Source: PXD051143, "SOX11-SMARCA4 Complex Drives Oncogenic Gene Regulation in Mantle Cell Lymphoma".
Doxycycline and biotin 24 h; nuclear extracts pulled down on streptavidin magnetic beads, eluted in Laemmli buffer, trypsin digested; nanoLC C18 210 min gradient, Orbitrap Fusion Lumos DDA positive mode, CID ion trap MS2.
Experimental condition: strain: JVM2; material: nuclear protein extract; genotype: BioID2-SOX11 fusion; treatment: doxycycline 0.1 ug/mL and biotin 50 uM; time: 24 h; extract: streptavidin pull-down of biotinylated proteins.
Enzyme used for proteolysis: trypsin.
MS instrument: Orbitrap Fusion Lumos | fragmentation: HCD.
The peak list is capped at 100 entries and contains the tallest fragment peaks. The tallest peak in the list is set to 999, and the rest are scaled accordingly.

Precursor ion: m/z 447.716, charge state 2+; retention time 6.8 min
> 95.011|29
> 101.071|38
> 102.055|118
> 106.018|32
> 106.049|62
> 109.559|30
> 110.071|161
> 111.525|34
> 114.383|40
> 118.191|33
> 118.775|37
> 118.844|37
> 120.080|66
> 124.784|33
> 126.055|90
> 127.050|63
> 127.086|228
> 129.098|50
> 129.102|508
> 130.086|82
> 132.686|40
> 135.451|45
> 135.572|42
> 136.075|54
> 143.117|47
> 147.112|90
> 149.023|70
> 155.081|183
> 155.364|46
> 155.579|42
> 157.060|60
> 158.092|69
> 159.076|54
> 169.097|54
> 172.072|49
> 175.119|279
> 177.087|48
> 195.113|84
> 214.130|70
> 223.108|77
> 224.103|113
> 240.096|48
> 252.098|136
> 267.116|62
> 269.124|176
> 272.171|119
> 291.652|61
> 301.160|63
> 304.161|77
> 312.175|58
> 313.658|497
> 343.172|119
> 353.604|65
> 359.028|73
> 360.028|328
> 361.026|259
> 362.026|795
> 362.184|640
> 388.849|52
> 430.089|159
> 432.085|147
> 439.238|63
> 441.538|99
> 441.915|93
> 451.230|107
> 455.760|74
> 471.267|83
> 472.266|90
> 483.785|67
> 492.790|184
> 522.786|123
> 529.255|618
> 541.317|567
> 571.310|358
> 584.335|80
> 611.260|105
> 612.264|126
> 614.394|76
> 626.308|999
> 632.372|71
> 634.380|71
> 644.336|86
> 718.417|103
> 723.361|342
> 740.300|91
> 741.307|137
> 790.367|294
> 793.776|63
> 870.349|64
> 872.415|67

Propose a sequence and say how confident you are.
NGPPPC[Carbamidomethyl]PR
Reliability: confident, 98%

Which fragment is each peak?
y5 626.308, y6^2+ 362.184, y4 529.255, y5^2+ 313.658, y6 723.361, y1 175.119, b3 269.124, b3-17 252.098, y2 272.171, y1-17 158.092, b2 172.072

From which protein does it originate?
Host cell factor 1 (HCFC1, P51610), residues 130 to 137.

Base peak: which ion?
The ion at m/z 626.308 is y5, corresponding to the last 5 residues (PPCPR), charge 1+.

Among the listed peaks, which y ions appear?
y1, y2, y4, y5 and y6.